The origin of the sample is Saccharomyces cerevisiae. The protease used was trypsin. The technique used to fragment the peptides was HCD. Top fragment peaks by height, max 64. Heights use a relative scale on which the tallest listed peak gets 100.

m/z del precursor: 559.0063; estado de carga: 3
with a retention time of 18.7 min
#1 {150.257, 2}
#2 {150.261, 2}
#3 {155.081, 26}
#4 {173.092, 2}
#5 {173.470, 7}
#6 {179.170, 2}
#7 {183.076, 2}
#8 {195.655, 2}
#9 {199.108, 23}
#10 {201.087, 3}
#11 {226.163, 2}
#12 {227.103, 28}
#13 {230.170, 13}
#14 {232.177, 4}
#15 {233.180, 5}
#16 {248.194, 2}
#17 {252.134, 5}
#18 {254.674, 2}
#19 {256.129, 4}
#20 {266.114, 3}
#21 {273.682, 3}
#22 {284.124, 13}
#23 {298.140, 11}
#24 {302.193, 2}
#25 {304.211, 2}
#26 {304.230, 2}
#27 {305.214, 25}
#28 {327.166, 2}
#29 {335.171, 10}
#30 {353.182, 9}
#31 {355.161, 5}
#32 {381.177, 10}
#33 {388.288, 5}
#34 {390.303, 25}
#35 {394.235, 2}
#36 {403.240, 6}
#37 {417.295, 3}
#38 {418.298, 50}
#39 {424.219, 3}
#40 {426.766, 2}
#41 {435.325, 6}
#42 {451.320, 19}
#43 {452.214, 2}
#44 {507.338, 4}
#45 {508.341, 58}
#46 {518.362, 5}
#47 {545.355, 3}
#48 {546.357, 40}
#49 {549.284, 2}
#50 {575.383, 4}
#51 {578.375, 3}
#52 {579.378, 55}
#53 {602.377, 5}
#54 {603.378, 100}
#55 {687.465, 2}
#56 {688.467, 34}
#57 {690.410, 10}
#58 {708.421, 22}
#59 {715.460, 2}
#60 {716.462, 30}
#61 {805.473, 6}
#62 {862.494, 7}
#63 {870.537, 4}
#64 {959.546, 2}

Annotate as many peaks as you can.
451.32 is y1; 226.16 is y1++; 508.34 is y2; 254.67 is y2++; 579.38 is y3; 708.42 is y4; 805.47 is y5; 403.24 is y5++; 862.49 is y6; 959.55 is y7; 418.30 is b1; 546.36 is b2; 603.38 is b3; 716.46 is b4; 870.54 is b6; 690.41 is y4-H2O; 394.24 is y5-H2O++; 390.30 is a1; 518.36 is a2; 575.38 is a3; 688.47 is a4; 155.08 is internal PG; 173.09 is internal EA-CO; 183.08 is internal EA-H2O; 199.11 is internal PE-CO; 201.09 is internal EA; 227.10 is internal PE; 252.13 is internal PGP; 266.11 is internal GPE-H2O; 284.12 is internal GPE; 298.14 is internal PEA; 355.16 is internal GPEA; 381.18 is internal PGPE; 452.21 is internal PGPEA; 305.21 is intact tag

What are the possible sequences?
* [iTRAQ8plex]-LQGLPGPEAGK[iTRAQ8plex] (99%)